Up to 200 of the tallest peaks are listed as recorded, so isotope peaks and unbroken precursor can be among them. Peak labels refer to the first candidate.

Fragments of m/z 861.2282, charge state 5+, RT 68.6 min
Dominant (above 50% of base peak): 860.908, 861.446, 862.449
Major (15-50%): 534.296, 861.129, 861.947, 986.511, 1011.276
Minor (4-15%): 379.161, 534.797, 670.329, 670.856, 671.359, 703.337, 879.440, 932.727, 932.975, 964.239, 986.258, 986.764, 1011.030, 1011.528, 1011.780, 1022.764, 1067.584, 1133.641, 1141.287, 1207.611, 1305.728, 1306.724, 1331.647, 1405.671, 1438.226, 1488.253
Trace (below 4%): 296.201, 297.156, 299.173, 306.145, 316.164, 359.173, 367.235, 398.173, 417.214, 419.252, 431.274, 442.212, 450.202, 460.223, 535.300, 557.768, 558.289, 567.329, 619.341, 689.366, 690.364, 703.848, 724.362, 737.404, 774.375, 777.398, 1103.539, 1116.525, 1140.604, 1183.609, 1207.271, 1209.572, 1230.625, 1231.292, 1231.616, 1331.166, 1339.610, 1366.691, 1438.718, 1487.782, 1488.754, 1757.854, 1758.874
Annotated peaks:
  379.161 b3
  450.202 b4
  558.289 y9²⁺
  619.341 y5
  724.362 b13²⁺
  774.375 y13²⁺
  879.440 y15²⁺
  1230.625 y33³⁺
  1331.647 y11
  1405.671 y37³⁺
  1488.253 y26-NH3²⁺
  1488.754 y26-NH3²⁺ M+1
  1757.854 y15
Proposed peptides: {"SQYAYAAQNLLSHDSHSSVILKMPIESSENPERPFLDK": "tentative"}

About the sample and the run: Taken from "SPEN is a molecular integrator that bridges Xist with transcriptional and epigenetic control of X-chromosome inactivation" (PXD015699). The specimen is from Mus musculus. Recorded for this sample: material: nuclear extract; extract: GFP-trap immunoprecipitate. The digestion used trypsin. Spectra from Q Exactive HF-X, fragmentation method HCD.